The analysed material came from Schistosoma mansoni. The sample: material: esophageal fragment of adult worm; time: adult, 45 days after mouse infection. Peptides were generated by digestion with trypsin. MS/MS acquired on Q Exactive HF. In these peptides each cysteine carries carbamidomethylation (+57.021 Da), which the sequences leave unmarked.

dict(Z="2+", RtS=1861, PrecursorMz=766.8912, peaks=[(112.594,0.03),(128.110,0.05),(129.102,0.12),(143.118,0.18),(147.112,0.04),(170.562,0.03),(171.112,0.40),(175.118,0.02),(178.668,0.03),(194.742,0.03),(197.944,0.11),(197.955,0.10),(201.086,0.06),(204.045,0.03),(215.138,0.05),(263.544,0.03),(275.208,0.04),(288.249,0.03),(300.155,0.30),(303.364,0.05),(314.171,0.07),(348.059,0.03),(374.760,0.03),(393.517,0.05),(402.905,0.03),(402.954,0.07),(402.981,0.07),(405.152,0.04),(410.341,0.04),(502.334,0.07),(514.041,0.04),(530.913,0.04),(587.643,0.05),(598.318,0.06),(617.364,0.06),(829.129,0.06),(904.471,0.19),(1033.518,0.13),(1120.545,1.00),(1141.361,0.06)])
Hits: {"VAEISEDTADNLKK": "secure, 99%"}
Modified residues: none; Chemical formula: C64H109N17O26; Theoretical neutral mass: 1531.7730 Da; Error: -3.3 ppm; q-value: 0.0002; Taxon: Schistosoma mansoni; Neutral mass: 1531.768 Da
Peak labels: 129.102 y1-H2O, 143.118 a2, 147.112 y1, 171.112 b2, 201.086 internal-AE, 275.208 y2, 300.155 b3, 314.171 internal-AEI, 502.334 y4, 617.364 y5, 904.471 y8, 1033.518 y9, 1120.545 y10